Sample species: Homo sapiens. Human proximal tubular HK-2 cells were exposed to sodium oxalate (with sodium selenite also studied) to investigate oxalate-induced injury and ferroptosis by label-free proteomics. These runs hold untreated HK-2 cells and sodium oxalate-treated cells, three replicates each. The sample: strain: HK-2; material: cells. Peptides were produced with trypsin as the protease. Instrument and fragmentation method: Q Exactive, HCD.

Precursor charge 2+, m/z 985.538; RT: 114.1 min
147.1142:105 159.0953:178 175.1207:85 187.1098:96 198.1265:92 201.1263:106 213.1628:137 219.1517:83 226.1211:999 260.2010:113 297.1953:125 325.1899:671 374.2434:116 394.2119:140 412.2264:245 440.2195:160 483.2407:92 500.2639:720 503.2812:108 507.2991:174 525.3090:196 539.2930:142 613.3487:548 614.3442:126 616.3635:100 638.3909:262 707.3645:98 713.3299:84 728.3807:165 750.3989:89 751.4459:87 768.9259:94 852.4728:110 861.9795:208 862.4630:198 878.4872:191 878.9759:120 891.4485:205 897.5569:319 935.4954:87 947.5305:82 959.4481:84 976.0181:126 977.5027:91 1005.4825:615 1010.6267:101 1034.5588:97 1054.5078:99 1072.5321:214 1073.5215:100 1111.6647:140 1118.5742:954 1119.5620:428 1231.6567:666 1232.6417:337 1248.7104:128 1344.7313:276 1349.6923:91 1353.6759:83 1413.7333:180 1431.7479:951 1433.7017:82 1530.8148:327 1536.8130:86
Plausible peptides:
* DVPQVSLIINYDLPNNR | almost certain
Mods: none
Cleavages seen: 12 of 16
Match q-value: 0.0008
Protein match: Eukaryotic initiation factor 4A-III (EIF4A3, P38919)
Protein's organism: Homo sapiens
Observed mass: 1969.061 Da
Cleavage: one end was not made by the enzyme
Residues whose order the peaks leave open: D1-V2, P3-Q4, P14-N16
Peak labels: y1 at 175.1207 | y4 at 500.2639 | y5 at 613.3487 | y6 at 728.3807 | y7 at 891.4485 | y8 at 1005.4825 | y9 at 1118.5742 | y10 at 1231.6567 | y11 at 1344.7313 | y12 at 1431.7479 | y13 at 1530.8148 | y15^2 at 878.4872 | b4 at 440.2195 | b5 at 539.2930 | b8 at 852.4728 | y4-NH3 at 483.2407 | y12-H2O at 1413.7333 | a2 at 187.1098 | a4 at 412.2264 | int(PQ-CO) at 198.1265 | int(SL) at 201.1263 | int(PQ) at 226.1211 | int(VPQ) at 325.1899 | int(PQVSL) at 525.3090 | int(PQVSLI) at 638.3909